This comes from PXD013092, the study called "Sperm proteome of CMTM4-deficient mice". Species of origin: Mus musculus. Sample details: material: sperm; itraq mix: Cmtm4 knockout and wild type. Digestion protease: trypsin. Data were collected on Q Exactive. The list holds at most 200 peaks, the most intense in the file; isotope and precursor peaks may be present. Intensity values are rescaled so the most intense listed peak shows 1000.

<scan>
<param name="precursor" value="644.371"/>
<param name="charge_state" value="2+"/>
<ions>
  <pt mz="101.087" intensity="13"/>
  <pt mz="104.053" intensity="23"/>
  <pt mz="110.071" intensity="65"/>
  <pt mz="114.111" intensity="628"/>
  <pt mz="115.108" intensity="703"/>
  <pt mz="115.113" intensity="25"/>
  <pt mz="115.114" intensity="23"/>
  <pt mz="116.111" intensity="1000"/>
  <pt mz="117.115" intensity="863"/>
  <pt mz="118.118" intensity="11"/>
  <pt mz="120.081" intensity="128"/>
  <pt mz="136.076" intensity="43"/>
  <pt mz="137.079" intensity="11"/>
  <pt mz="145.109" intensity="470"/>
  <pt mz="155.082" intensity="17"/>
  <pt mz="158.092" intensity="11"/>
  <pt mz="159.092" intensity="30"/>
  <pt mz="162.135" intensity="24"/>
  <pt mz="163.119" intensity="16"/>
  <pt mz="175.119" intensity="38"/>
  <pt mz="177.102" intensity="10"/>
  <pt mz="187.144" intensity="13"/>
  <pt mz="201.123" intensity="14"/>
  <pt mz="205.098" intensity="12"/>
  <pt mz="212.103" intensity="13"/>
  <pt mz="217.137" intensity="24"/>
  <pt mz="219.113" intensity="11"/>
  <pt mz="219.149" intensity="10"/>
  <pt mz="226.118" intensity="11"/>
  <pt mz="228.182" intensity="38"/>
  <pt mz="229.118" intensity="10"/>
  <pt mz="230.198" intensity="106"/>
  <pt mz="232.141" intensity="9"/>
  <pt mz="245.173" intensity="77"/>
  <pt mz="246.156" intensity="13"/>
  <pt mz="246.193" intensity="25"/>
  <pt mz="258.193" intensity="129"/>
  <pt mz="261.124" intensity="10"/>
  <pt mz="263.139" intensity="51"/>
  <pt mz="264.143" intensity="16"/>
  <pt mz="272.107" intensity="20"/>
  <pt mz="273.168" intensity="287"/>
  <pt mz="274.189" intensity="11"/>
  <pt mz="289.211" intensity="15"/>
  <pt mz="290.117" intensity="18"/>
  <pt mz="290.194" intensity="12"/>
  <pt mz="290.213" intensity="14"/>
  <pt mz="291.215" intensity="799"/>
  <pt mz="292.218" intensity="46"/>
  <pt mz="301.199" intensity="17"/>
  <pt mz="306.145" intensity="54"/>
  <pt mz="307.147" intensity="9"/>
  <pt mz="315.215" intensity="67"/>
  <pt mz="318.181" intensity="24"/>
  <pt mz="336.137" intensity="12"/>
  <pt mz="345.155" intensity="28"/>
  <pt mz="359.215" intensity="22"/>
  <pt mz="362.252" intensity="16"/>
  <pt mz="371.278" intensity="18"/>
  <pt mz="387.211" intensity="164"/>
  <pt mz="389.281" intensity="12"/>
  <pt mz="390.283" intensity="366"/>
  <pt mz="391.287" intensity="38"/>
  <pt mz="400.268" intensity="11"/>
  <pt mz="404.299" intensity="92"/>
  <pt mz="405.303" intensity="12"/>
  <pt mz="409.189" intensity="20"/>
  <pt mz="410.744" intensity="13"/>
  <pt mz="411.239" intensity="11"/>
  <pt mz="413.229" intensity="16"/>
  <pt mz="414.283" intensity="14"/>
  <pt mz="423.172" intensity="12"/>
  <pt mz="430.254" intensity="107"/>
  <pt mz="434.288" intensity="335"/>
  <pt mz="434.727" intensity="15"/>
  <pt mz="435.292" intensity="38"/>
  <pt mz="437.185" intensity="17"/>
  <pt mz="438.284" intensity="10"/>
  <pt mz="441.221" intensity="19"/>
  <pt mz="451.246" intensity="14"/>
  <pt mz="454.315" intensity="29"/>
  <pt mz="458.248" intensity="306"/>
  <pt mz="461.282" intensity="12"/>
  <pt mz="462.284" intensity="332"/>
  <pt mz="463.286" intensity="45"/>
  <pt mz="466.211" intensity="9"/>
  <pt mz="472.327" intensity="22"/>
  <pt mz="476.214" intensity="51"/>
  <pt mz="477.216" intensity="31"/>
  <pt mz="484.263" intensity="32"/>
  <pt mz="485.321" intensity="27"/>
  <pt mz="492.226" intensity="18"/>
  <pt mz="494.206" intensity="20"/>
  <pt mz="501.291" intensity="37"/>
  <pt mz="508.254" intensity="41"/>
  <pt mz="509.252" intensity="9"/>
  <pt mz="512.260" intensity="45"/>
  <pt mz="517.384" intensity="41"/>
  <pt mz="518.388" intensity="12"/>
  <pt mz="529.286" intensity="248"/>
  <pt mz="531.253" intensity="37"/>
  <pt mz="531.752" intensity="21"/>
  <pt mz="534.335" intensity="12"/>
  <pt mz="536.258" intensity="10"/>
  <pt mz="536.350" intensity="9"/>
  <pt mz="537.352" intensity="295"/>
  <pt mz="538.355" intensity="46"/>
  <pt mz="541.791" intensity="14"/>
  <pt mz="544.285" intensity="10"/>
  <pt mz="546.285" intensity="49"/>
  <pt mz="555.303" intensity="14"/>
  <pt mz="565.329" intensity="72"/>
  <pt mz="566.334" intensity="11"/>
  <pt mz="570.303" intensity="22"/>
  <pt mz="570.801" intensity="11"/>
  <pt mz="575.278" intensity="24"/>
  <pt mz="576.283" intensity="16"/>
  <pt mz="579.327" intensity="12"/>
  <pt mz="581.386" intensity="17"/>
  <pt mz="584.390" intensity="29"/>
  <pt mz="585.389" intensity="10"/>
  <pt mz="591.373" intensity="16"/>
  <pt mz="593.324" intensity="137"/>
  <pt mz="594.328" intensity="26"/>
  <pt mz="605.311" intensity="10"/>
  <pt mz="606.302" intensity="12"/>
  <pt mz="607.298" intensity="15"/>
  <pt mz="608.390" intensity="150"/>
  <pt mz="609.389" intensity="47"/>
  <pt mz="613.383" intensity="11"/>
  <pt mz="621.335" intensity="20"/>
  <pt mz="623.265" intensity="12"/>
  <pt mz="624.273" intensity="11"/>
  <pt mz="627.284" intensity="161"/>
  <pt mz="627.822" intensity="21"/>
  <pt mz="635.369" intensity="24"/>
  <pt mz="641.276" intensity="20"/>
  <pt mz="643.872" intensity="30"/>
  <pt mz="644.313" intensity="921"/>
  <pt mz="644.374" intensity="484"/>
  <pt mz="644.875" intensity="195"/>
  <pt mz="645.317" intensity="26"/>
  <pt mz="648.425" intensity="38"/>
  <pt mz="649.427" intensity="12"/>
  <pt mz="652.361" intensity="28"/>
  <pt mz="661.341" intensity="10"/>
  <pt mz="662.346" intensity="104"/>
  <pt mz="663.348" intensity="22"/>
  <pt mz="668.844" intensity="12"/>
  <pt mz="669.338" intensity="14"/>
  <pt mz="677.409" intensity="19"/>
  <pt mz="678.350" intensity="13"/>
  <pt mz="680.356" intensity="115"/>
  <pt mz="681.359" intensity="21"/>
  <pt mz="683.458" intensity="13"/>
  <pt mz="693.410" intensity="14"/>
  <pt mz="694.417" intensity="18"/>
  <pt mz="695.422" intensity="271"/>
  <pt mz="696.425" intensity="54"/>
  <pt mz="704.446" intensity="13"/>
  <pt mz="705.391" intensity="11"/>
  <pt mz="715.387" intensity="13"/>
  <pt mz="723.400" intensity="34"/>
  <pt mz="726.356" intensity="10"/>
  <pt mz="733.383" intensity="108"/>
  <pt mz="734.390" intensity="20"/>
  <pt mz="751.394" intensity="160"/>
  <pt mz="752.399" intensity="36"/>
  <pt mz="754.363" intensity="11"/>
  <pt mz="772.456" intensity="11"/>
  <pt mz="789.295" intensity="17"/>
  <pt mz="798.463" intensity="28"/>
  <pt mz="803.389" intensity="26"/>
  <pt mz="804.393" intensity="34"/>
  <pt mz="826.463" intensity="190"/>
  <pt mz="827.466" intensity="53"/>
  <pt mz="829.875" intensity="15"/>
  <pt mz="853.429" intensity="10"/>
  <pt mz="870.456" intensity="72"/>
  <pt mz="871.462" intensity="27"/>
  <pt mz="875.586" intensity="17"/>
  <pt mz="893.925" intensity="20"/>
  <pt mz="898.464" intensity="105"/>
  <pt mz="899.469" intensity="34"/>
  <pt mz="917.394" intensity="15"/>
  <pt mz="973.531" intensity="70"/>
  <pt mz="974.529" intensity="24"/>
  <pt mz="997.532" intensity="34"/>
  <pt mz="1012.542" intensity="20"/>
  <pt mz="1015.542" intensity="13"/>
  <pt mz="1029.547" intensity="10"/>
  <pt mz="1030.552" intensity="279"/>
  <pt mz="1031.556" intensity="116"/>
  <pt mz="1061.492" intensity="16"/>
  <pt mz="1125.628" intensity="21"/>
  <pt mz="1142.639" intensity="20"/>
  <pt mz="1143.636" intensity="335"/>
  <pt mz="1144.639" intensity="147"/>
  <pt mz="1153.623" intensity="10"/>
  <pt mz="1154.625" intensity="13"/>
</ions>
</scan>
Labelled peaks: 104.05 = immonium M | 114.11 = tag reporter | 115.11 = tag reporter | 115.11 = tag reporter | 115.11 = tag reporter | 116.11 = tag reporter | 117.12 = tag reporter | 118.12 = tag reporter+i | 120.08 = immonium F | 145.11 = tag ion | 177.10 = int(GF-CO) | 205.10 = int(GF) | 219.11 = int(AF) | 230.20 = a1 | 258.19 = b1 | 272.11 = int(MSA-H2O) | 274.19 = y1-NH3 | 290.12 = int(MSA) | 291.22 = y1 | 292.22 = y1+i | 306.15 = int(SAF) | 307.15 = int(SAF)+i | 315.22 = b2 | 318.18 = int(AFV) | 336.14 = int(GFM) | 390.28 = y2 | 391.29 = y2+i | 423.17 = int(GFMS) | 434.29 = a3 | 435.29 = a3+i | 437.19 = int(FMSA) | 462.28 = b3 | 463.29 = b3+i | 537.35 = y3 | 538.36 = y3+i | 565.33 = a4 | 566.33 = a4+i | 593.32 = b4 | 594.33 = b4+i | 608.39 = y4 | 609.39 = y4+i | 635.37 = precursor-H2O²⁺ | 644.37 = precursor²⁺ | 644.88 = precursor²⁺+i | 652.36 = a5 | 662.35 = b5-H2O | 663.35 = b5-H2O+i | 677.41 = y5-H2O | 680.36 = b5 | 681.36 = b5+i | 695.42 = y5 | 696.43 = y5+i | 723.40 = a6 | 733.38 = b6-H2O | 734.39 = b6-H2O+i | 751.39 = b6 | 752.40 = b6+i | 826.46 = y6 | 827.47 = y6+i | 898.46 = b7 | 899.47 = b7+i | 973.53 = y7 | 974.53 = y7+i | 997.53 = b8 | 1012.54 = y8-H2O | 1030.55 = y8 | 1031.56 = y8+i
Peptide: (itraq4)-LGFMSAFVK(itraq4)
P(correct): 99%
Modified residues: an iTRAQ 4-plex tag on the N-terminus and an iTRAQ 4-plex tag on K9; Chemical formula: C56[13C]6H98N12[15N]2O13S; Calculated monoisotopic mass: 1286.7301 Da; Bonds covered: 8 of 8; Protein match: Dihydrolipoyllysine-residue succinyltransferase component of 2-oxoglutarate dehydrogenase complex, mitochondrial (Dlst, Q9D2G2); Species: Mus musculus; Precursor neutral mass: 1286.727 Da; Stretches of unproven order: none